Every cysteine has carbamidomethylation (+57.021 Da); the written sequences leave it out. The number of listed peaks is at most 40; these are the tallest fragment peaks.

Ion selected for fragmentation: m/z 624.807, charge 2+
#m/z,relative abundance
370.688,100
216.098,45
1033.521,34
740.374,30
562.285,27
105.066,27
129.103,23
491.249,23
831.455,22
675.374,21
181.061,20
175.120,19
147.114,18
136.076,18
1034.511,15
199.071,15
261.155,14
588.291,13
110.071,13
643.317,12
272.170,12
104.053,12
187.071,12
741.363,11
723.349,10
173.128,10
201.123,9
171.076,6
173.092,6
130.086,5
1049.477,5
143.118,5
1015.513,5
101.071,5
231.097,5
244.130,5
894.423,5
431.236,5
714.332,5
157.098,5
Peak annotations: Q immonium (101.071), y1-H2O (129.103), y1-NH3 (130.086), y1 (147.114), b2-NH3 (199.071), b2 (216.098), y2-NH3 (244.130), y2 (261.155), y4 (491.249), y5 (562.285), y6 (675.374), y8 (831.455), y10-H2O (1015.513), y10 (1033.521)
Possible peptides: {"SQSN[Deamidated]GVLATENK": "confident"}
Modified residues: deamidation on N4
Intensity explained: 40%
Species: Homo sapiens
Neutral mass: 1247.599 Da
Residues whose order the peaks leave open: S1-Q2, S3-N4, G5-V6, T9-E10

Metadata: The sample was prepared from Homo sapiens. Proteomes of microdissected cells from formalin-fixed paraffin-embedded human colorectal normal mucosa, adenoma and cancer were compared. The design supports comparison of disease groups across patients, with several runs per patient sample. Recorded for this sample: material: colorectal tissue, microdissected cells (FFPE); clinical group: adenoma. The digest was prepared with trypsin. Fragmentation = HCD.